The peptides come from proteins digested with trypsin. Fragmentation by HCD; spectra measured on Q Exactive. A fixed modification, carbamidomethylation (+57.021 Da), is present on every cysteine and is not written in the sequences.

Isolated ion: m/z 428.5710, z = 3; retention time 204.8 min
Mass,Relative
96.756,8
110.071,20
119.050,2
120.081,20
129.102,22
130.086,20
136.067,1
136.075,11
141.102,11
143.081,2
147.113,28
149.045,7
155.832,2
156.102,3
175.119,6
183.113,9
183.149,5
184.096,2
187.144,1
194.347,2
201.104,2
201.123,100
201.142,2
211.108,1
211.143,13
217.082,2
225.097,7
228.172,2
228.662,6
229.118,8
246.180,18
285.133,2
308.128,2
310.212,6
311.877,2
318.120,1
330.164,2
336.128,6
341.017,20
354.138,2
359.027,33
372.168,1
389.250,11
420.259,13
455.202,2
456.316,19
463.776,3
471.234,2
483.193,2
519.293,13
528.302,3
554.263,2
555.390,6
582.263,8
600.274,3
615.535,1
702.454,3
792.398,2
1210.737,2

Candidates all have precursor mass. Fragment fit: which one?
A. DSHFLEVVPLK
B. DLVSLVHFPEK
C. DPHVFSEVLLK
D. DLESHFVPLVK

The answer is DLESHFVPLVK, option D.

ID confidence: secure
Labelled peaks: 147.11: y(1); 246.18: y(2); 456.32: y(4); 228.66: y(4)++; 555.39: y(5); 702.45: y(6); 420.26: y(7)++; 463.78: y(8)++; 528.30: y(9)++; 229.12: b(2); 129.10: y(1)-H2O; 130.09: y(1)-NH3; 228.17: y(2)-H2O; 519.29: y(9)-H2O++; 211.11: b(2)-H2O; 201.12: a(2); 330.16: a(3); 183.15: int PL-CO; 211.14: int PL; 217.08: int ES; 225.10: int SH; 285.13: int HF; 310.21: int VPL; 336.13: int ESH-H2O; 354.14: int ESH; 372.17: int SHF; 471.23: int SHFV; 110.07: imm H; 120.08: imm F